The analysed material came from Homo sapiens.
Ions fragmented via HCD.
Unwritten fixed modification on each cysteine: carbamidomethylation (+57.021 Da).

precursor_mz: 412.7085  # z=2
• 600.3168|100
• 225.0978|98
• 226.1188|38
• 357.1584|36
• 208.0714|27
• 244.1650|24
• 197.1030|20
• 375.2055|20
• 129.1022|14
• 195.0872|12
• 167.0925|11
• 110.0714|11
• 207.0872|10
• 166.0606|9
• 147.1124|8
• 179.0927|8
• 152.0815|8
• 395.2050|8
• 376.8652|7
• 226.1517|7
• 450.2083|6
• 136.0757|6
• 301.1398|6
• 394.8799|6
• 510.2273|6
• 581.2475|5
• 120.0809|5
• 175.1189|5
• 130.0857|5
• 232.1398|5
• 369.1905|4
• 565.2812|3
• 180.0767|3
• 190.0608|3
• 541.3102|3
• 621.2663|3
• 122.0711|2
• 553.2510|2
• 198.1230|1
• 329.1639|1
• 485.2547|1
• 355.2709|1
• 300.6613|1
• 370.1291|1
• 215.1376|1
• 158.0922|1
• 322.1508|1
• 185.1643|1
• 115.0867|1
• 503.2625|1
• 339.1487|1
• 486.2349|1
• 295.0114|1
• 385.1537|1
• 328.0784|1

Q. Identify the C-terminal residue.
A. Residue: lysine (K).

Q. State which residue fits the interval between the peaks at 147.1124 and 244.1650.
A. The residue matching the gap of 97.0526 is proline (P), residue mass 97.0528.

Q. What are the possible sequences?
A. SHPQMPK, 99%

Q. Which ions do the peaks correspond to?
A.
  110.07 imm H
  129.10 y1-H2O
  130.09 y1-NH3
  147.11 y1
  197.10 a2
  198.12 internal-PQ-CO
  207.09 b2-H2O
  225.10 b2
  226.12 internal-PQ
  244.17 y2
  300.66 y5 2+
  322.15 b3
  357.16 internal-PQM
  369.19 y6 2+
  375.21 y3
  450.21 b4
  485.25 y4-H2O
  486.23 y4-NH3
  503.26 y4
  553.25 a5
  581.25 b5
  600.32 y5

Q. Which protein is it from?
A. T-complex protein 1 subunit epsilon (CCT5, P48643), residues 235 to 241.

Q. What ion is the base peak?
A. You are looking at y5 at m/z 600.3168, which corresponds to the last 5 residues (PQMPK), charge 1+.

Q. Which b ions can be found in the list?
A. b2, b3, b4 and b5.